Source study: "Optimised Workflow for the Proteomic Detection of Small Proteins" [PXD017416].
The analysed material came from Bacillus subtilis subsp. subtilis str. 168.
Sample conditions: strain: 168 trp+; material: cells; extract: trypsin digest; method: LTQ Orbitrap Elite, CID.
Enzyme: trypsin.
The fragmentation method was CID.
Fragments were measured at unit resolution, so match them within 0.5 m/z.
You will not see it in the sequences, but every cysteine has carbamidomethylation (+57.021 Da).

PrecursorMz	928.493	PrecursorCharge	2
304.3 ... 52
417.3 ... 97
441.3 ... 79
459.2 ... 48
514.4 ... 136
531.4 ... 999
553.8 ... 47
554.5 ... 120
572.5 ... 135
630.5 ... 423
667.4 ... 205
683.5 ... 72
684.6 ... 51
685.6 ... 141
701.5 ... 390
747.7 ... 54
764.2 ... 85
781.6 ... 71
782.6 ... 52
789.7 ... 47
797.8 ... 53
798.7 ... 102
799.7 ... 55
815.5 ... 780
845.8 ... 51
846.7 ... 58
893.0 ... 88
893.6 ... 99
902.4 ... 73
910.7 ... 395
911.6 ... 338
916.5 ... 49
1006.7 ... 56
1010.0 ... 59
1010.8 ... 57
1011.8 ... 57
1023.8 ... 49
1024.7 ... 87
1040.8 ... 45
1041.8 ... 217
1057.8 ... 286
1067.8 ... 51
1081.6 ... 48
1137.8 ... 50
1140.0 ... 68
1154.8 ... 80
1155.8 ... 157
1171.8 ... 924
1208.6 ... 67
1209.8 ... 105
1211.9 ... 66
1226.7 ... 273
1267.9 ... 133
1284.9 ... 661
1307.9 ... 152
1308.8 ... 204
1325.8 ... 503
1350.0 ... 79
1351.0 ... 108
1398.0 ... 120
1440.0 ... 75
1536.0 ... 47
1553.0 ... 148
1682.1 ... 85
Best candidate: TLDEIINELNAVNLER (0.99)
Mods: none | Chemical formula: C79H134N22O29 | Monoisotopic mass: 1854.9687 Da | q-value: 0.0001 | Protein: Uncharacterized zinc protease YmxG (ymxG, Q04805) | Residues: 368-383 | Organism: Bacillus subtilis | Order not shown by the fragments: T1-D3, E8-L9
Marked peaks: 304.3 y2; 417.3 y3; 531.4 y4; 630.5 y5; 701.5 y6; 815.5 y7; 1057.8 y9; 1171.8 y10; 1284.9 y11; 1398.0 y12; 764.2 y13 2+; 459.2 b4; 572.5 b5; 685.6 b6; 1041.8 b9; 1155.8 b10; 1226.7 b11; 1325.8 b12; 1440.0 b13; 1553.0 b14; 1682.1 b15; 514.4 y4-NH3; 683.5 y6-H2O; 797.8 y7-H2O; 798.7 y7-NH3; 1040.8 y9-NH3; 1154.8 y10-NH3; 1267.9 y11-NH3; 441.3 b4-H2O; 554.5 b5-H2O; 667.4 b6-H2O; 781.6 b7-H2O; 1023.8 b9-H2O; 1024.7 b9-NH3; 1137.8 b10-H2O; 1208.6 b11-H2O; 1209.8 b11-NH3; 1307.9 b12-H2O; 1308.8 b12-NH3; 1536.0 b14-NH3; 910.7 b8-H2O or y8-H2O